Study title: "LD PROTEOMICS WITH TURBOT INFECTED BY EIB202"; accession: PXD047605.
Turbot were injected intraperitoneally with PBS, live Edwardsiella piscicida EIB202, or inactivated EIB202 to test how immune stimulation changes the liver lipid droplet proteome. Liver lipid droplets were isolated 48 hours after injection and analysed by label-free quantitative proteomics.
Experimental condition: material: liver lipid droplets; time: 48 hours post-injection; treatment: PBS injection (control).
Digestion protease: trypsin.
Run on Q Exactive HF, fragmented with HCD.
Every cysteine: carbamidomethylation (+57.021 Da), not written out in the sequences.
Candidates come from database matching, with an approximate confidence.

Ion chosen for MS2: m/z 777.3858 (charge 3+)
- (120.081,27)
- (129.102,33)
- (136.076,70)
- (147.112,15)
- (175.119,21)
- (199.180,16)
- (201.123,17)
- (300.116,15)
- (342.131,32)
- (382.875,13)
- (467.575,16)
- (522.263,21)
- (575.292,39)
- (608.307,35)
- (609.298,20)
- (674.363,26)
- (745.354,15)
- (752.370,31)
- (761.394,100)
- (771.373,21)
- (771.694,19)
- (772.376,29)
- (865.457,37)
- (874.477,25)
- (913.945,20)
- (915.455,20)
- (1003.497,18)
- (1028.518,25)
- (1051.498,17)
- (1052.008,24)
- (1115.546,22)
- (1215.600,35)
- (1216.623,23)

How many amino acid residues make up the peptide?
It has 21 residues.

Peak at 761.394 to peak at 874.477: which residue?
The step is 113.083; leucine or isoleucine (L/I) has residue mass 113.084 and matches it.

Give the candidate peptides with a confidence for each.
TSPHVMVIYSPDEISVTQGNR
ID confidence: 99%

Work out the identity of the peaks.
mz,ion
136.076,imm Y
175.119,y1
201.123,internal IS
342.131,internal PDE
522.263,b5
575.292,y5
608.307,y11^2
674.363,y6
752.370,b7
761.394,y7
771.373,parent-H2O^3
865.457,b8
874.477,y8
1003.497,y9
1028.518,b9
1115.546,b10
1215.600,y11

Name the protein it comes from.
Soluble scavenger receptor cysteine-rich domain-containing protein SSC5D (SMAX5B_008157, A0A2U9CTD0), residues 1281 to 1301; it is shared, with other genes numbering 2.